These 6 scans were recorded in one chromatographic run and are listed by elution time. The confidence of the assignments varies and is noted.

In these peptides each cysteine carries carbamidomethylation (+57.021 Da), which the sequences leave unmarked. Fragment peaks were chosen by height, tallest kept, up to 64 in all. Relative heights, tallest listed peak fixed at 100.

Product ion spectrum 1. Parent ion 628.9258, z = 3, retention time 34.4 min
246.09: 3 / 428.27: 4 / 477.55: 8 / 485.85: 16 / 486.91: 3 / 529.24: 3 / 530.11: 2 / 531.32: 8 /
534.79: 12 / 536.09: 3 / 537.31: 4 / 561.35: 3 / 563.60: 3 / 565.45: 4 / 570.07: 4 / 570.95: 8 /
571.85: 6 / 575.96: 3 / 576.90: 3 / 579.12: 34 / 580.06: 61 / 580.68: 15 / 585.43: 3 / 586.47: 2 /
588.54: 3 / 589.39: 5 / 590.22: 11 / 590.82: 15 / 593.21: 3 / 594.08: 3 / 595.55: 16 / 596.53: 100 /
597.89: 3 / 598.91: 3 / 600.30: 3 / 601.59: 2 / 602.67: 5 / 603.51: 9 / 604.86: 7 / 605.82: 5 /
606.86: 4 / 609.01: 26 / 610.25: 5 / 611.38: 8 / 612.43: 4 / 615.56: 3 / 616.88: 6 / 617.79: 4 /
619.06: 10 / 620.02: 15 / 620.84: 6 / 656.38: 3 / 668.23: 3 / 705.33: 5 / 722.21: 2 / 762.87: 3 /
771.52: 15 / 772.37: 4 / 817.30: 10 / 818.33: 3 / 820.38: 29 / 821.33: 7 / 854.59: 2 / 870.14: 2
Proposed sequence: RESRQES(+79.97)DPEDDDVK
Match probability: 0.85
Also possible: RES(+79.97)RQESDPEDDDVK (prob. 0.10)
The peaks do not settle the modification site.
PTMs: phosphorylation on S7; Molecular formula: C70H114N23O36P; Calculated monoisotopic mass: 1883.7534 Da; Bond coverage: 3 of 14; Organism: Mus musculus; Neutral mass: 1883.756 Da; Residues the ladder does not order: R1-R4, Q5-D8, P9-D13, V14-K15
Identified fragments, assuming the first: {"y2": 246.09, "b7-98^2": 428.27, "b8-98^2": 485.85, "b4": 529.24, "precursor-98^3": 596.53, "b11-98^2": 656.38, "b13-98^2": 771.52, "y7": 817.30, "y7+i": 818.33, "b13^2": 820.38}

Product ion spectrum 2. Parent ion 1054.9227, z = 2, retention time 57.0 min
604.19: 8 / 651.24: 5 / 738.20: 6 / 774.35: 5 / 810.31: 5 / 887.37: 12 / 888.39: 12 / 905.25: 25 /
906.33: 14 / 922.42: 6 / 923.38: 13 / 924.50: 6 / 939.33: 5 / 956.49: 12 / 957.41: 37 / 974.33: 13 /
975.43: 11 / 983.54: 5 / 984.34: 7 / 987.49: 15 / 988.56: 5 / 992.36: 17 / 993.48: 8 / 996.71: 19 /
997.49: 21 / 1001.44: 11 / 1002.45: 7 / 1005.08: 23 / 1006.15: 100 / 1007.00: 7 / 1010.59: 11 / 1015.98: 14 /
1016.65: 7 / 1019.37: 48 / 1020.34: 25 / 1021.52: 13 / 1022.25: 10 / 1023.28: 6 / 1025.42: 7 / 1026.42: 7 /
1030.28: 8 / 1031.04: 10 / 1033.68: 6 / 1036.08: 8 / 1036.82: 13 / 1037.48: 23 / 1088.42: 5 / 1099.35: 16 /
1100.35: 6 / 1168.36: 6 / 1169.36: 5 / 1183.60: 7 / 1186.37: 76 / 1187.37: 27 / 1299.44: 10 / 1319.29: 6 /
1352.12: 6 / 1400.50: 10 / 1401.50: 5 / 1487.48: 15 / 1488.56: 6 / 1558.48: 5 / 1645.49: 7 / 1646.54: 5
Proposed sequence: DYNASASTISPPS(+79.97)SMEEDK
Match probability: 0.45
Also possible: DYNASASTIS(+79.97)PPSSMEEDK (prob. 0.35); DYNASASTISPPSS(+79.97)MEEDK (prob. 0.15)
The peaks do not settle the modification site.
Organism: Mus musculus; Neutral mass: 2107.831 Da
Identified fragments, assuming the first: {"b6-18": 604.19, "y5": 651.24, "y6": 738.20, "y15-98^2": 774.35, "b8": 810.31, "y7": 905.25, "b9": 923.38, "b9+i": 924.50, "y8-18": 984.34, "b10-18": 992.36, "b10-18+i": 993.48, "y18^2": 997.49, "y9-98": 1001.44, "precursor-98^2": 1006.15, "y10-98": 1088.42, "y9": 1099.35, "y9+i": 1100.35, "y10-18": 1168.36, "y10": 1186.37, "y10+i": 1187.37, "y11": 1299.44, "y12": 1400.50, "y12+i": 1401.50, "y13": 1487.48, "y13+i": 1488.56, "y14": 1558.48, "y15": 1645.49, "y15+i": 1646.54}

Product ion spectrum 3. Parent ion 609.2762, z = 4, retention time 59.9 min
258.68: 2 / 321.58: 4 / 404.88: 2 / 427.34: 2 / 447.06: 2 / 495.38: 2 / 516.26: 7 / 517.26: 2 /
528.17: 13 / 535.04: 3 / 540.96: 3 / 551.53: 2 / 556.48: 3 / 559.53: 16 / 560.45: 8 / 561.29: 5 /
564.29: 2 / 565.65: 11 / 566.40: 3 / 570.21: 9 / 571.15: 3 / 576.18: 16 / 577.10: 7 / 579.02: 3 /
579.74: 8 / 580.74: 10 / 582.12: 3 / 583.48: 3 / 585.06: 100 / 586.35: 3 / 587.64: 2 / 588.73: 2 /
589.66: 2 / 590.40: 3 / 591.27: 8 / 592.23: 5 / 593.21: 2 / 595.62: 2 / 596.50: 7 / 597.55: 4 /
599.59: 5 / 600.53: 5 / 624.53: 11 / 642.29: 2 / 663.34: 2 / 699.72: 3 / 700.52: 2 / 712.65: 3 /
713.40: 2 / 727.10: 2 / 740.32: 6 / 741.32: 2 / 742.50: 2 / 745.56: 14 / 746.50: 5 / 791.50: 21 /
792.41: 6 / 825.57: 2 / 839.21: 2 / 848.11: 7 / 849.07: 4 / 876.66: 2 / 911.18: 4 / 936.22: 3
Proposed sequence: SLHRPFDDREAQELGS(+79.97)PEDR
Match probability: 0.99
Also possible: none
PTMs: phosphorylation on S16; Molecular formula: C98H153N32O39P; Calculated monoisotopic mass: 2433.0710 Da; Bond coverage: 3 of 19; Organism: Mus musculus; Neutral mass: 2433.076 Da; Residues the ladder does not order: S1-L2, H3-L14, G15-S16, P17-R20
Identified fragments: {"y4": 516.26, "y4+i": 517.26, "y13^3 or b13^3": 528.17, "b14^3": 565.65, "precursor-98^4": 585.06, "y6-98": 642.29, "y6": 740.32, "y6+i": 741.32, "y18^3": 745.56, "y13^2 or b13^2": 791.50, "b14^2": 848.11, "b16-98^2": 911.18}

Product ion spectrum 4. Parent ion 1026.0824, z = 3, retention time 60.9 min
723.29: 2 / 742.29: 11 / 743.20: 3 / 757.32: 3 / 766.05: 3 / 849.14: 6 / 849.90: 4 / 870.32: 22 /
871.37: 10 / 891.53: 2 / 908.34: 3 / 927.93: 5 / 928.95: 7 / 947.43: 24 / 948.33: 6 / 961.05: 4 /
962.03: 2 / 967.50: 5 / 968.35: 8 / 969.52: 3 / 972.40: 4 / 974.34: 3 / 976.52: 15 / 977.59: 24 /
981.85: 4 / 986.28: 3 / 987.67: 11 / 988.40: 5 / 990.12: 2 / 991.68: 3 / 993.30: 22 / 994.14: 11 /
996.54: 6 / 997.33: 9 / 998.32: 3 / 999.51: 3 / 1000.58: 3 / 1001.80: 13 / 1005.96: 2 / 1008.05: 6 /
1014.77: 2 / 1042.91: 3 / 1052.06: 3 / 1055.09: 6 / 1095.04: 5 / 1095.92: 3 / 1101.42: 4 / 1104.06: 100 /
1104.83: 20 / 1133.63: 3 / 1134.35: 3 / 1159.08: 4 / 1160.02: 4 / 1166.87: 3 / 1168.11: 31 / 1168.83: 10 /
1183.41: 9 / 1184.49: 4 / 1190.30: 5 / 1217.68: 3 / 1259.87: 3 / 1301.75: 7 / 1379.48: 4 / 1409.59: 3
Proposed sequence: VMDEPAVQPSEPVS(+79.97)PSCDYDTETDEAK
Match probability: 0.50
Also possible: VMDEPAVQPSEPVSPSCDY(+79.97)DTETDEAK (prob. 0.15); VMDEPAVQPSEPVSPSCDYDTET(+79.97)DEAK (prob. 0.10); VMDEPAVQPSEPVSPSCDYDT(+79.97)ETDEAK (prob. 0.10)
The peaks do not settle the modification site.
Organism: Mus musculus; Neutral mass: 3075.225 Da
Identified fragments, assuming the first: {"b7": 742.29, "b7+i": 743.20, "b8": 870.32, "b8+i": 871.37, "y8": 908.34, "y16^2": 947.43, "b9": 967.50, "y19^2": 1104.06, "y20^2": 1168.11, "y21-98^2": 1168.83, "b11": 1183.41, "b11+i": 1184.49, "b13": 1379.48}

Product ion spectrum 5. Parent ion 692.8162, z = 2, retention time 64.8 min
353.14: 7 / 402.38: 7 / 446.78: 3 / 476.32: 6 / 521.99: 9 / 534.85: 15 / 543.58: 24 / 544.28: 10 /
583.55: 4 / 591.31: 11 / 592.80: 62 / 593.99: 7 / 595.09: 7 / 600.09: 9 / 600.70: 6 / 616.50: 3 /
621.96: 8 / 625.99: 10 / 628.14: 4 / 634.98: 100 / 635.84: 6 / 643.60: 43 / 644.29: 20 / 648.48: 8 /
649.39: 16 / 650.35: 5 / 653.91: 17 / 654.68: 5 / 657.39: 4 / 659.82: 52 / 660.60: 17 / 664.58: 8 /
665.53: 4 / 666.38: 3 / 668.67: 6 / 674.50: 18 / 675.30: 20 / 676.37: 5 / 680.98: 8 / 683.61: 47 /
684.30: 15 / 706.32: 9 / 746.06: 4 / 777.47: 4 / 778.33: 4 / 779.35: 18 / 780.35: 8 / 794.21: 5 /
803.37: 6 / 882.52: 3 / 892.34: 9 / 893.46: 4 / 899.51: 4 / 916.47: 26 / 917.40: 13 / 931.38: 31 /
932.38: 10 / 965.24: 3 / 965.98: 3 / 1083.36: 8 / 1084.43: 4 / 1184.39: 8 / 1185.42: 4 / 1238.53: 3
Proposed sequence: SLTS(+79.97)PLDDTEVK
Match probability: 0.90
Also possible: SLT(+79.97)SPLDDTEVK (prob. 0.10)
The peaks do not settle the modification site.
PTMs: phosphorylation on S4; Molecular formula: C55H94N13O26P; Calculated monoisotopic mass: 1383.6171 Da; Bond coverage: 8 of 11; Organism: Mus musculus; Neutral mass: 1383.618 Da; Residues the ladder does not order: P5-L6, T9-V11
Identified fragments, assuming the first: {"y4": 476.32, "y5": 591.31, "y10^2": 592.80, "precursor-98^2": 643.60, "y11^2": 649.39, "precursor-18^2": 683.61, "y6": 706.32, "b7": 794.21, "y8-17": 899.51, "y8": 916.47, "y8+i": 917.40, "y9": 1083.36, "y9+i": 1084.43, "y10": 1184.39, "y10+i": 1185.42, "b11": 1238.53}

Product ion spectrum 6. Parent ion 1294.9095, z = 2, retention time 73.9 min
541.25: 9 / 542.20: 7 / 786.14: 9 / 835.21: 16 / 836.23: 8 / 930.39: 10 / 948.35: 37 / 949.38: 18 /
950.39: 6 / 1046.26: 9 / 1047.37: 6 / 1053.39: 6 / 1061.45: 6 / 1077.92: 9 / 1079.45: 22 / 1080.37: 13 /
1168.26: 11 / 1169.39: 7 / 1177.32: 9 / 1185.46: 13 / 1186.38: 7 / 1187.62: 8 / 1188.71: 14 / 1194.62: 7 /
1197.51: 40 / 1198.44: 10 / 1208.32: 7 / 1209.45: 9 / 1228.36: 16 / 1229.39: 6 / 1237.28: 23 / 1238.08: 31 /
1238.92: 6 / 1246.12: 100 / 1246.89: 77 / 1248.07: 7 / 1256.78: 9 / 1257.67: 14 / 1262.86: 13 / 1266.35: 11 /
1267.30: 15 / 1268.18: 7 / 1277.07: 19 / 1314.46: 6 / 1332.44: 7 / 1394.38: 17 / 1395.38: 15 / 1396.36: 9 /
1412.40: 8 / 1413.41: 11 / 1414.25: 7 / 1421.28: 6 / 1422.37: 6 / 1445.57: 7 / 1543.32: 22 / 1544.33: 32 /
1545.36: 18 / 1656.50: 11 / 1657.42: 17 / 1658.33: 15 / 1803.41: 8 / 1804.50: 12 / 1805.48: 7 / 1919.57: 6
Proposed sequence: DSGS(+79.97)DEDFLMEDDDDS(+79.97)DYGSSK
Match probability: 0.35
Also possible: DS(+79.97)GSDEDFLMEDDDDS(+79.97)DYGSSK (prob. 0.30); DSGS(+79.97)DEDFLMEDDDDSDYGSS(+79.97)K (prob. 0.05); DSGS(+79.97)DEDFLMEDDDDSDYGS(+79.97)SK (prob. 0.05)
The peaks do not settle the modification site.
Neutral mass: 2587.804 Da
Identified fragments, assuming the first: {"y5": 541.25, "b7": 786.14, "b8-98": 835.21, "b8-98+i": 836.23, "b9-98": 948.35, "b9-98+i": 949.38, "b9": 1046.26, "b9+i": 1047.37, "y9": 1053.39, "b10-98": 1079.45, "b10-98+i": 1080.37, "y10": 1168.26, "y10+i": 1169.39, "b10": 1177.32, "y11-98": 1185.46, "y11-98+i": 1186.38, "y21-98^2": 1188.71, "b11-98": 1208.32, "y21^2": 1237.28, "precursor-98^2": 1246.12, "y11-17": 1266.35, "y12-98": 1314.46, "y12-18": 1394.38, "y12-18+i": 1395.38, "y12": 1412.40, "b12": 1421.28, "b12+i": 1422.37, "y13-98": 1445.57, "y13": 1543.32, "y14": 1656.50, "y15": 1803.41}

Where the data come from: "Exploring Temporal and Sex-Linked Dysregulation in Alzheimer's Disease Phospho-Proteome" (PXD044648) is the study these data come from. The sample material stems from Mus musculus. Digested with trypsin. The fragmentation method was CID, and the measurements were made on LTQ Orbitrap Elite. MS2 resolution: low (0.5 m/z tolerance).